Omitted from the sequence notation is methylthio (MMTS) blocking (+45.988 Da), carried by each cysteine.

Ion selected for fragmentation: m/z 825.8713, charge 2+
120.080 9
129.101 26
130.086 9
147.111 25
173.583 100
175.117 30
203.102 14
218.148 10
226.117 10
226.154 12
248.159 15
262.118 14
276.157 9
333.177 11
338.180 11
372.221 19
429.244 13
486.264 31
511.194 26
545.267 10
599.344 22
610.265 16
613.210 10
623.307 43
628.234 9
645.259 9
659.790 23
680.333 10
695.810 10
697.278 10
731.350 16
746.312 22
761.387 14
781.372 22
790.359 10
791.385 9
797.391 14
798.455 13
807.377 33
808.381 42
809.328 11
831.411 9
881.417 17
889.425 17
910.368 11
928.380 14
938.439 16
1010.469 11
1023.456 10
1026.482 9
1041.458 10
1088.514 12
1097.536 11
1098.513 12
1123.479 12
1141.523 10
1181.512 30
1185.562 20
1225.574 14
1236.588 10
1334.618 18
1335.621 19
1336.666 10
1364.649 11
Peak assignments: immonium F = 120.080, y1-H2O = 129.101, y1-NH3 = 130.086, y1 = 147.111, y2 = 248.159, b2 = 262.118, y4 = 511.194, y5 = 610.265, b12(2+) = 645.259, y12(2+) = 659.790, y7-NH3 = 807.377, b8-H2O = 809.328, b9-H2O = 910.368, b9 = 928.380, y8 = 938.439, b10-H2O = 1023.456, b10 = 1041.458, y11 = 1181.512
Sequences that fit:
1. FNAHGDANTIVCNTK 0.99
PTMs: only the fixed ones; Theoretical neutral mass: 1649.7290 Da; Intensity explained: 28%; Cleavages seen: 10 of 14; Neutral mass: 1649.728 Da

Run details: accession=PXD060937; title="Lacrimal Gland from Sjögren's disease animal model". Sample origin: Mus musculus. Experimental condition: material: lacrimal gland; strain: NOR/LtJ (NOD-derived); health: Sjögren's disease model (dry eye); time: 38 weeks of age; extract: urea lysate, S-Trap tryptic digest. Protease used: trypsin. The mass spectrometer used was Orbitrap Fusion ETD, with HCD as the fragmentation method.